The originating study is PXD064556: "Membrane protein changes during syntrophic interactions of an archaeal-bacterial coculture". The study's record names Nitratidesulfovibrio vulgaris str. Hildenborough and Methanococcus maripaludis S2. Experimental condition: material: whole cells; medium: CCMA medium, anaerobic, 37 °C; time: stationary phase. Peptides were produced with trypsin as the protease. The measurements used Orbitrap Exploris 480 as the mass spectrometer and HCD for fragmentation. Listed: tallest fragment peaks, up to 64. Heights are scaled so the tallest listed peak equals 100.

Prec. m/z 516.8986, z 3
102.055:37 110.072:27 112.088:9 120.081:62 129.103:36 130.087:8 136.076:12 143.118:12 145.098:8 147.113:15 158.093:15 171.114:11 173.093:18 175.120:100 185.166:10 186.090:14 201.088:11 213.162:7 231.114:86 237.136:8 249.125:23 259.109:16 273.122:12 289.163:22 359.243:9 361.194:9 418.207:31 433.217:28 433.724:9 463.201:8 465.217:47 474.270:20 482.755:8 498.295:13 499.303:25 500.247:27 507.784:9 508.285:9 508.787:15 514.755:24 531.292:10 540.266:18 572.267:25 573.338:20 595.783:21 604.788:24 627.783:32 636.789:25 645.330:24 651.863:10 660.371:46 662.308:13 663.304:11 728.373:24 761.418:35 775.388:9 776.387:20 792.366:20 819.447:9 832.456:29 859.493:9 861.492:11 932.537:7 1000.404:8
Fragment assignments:
m/z 175.120: y1
m/z 289.163: y2
m/z 418.207: y3
m/z 531.292: y4
m/z 645.330: y5
m/z 792.366: y6
m/z 465.217: y7++
m/z 514.755: y8++
m/z 572.267: y9++
m/z 636.789: y10++
m/z 158.093: y1-NH3
m/z 728.373: y6-CH4SO
m/z 433.217: y7-CH4SO++
m/z 482.755: y8-CH4SO++
m/z 540.266: y9-CH4SO++
m/z 604.788: y10-CH4SO++
m/z 627.783: y10-H2O++
m/z 259.109: b2-H2O
m/z 102.055: a1
m/z 249.125: a2
m/z 237.136: int VH
m/z 110.072: immonium H
m/z 112.088: immonium R-NH3
m/z 120.081: immonium F
Sequence: EFEDVHM[Oxidation]NIENR
Match confidence: high, 99%
Lower-ranked matches: none found
Modified residues: oxidation on M7
Precursor mass error: +4.2 ppm
Matched intensity: 49%
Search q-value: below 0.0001
Protein: Argininosuccinate lyase (argH, Q72D36)
Location: 82-93
Observed mass: 1547.674 Da
Order not fixed by the main ion series: E1-F2